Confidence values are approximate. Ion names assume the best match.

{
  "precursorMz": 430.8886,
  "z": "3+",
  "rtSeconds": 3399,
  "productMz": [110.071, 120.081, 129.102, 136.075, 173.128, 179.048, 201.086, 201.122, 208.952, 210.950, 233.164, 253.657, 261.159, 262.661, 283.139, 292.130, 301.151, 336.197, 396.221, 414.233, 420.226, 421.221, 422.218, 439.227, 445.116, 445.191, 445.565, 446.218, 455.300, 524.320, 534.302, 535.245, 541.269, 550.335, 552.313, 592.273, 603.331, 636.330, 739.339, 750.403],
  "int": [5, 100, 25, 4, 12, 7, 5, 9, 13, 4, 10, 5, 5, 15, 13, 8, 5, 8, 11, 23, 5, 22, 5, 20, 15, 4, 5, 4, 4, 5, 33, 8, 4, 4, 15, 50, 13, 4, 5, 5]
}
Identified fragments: 179.05 [y1 +C(+57.02)], 292.13 [y2 +L], 420.23 [y3 +K], 535.25 [y4 +D], 592.27 [y5 +G], 739.34 [y6 +F], 201.12 [b2 +SL], 439.23 [b4 +HT], 552.31 [b5 +L], 421.22 [b4-H2O], 534.30 [b5-H2O], 173.13 [a2], 524.32 [a5], 233.16 [internal LF-CO], 261.16 [internal LF], 301.15 [internal GDK], 414.23 [internal GDKL], 110.07 [imm H], 120.08 [imm F]
Leading candidate: SLHTLFGDKLC(+57.02) - 99%
Chemical formula: C57H91N15O17S; Protein's organism: Homo sapiens; Observed mass: 1289.644 Da; Stretches of unproven order: S1-L2, H3-T4

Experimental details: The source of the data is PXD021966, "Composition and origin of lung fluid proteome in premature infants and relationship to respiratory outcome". Organism of origin: Homo sapiens. Recorded for this sample: material: tracheal aspirate; clinical group: intubated premature infant with lung injury. Proteins were cut into peptides with trypsin. Instrument: Q Exactive, HCD.